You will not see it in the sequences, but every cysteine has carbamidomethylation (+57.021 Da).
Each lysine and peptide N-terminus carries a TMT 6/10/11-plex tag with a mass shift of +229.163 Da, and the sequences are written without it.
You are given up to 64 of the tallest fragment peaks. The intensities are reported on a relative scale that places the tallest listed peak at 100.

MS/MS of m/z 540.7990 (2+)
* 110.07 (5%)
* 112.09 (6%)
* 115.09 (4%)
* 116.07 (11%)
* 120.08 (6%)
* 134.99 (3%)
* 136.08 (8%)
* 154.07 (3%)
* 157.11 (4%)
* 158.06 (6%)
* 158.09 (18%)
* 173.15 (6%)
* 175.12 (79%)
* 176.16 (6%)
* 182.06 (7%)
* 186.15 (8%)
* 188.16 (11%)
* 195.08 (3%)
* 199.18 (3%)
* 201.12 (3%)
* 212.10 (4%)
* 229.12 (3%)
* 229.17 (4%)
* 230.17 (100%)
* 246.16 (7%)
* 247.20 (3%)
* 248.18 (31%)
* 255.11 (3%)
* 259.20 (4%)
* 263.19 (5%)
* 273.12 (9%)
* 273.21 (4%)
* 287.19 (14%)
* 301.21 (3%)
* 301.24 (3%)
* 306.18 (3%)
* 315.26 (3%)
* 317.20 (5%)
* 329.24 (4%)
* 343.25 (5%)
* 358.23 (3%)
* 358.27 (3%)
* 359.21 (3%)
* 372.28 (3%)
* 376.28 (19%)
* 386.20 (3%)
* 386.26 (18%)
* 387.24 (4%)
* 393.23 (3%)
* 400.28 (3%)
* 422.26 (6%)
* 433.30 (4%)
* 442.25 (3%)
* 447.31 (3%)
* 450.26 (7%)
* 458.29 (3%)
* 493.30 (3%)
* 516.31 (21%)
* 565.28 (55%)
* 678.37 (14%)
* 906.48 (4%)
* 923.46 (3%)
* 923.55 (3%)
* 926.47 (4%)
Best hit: GYDLLDR (0.95)
Formula: C45[13C]4H78N11[15N]O15
Error: +1.9 ppm
Explained intensity: 57%
Cleavages seen: 5 of 6
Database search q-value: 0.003
Observed mass: 1079.583 Da
Specificity: one end was not made by the enzyme
Ions assigned:
  230.17 tag ion
  175.12 y1
  565.28 b3
  516.31 y4
  158.09 y1-NH3
  678.37 b4
  287.19 b1
  273.12 y2-NH3
  136.08 imm. Y
  450.26 b2
  422.26 a2
  112.09 imm. R-NH3
  259.20 a1
  906.48 b6
  157.11 y1-H2O
  386.20 y3-NH3

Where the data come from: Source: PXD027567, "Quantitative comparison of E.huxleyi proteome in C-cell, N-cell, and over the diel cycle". The sample was taken from Emiliania huxleyi. Enzymatic digestion was performed using trypsin. The mass spectrometer used was Q Exactive HF, with HCD as the fragmentation method.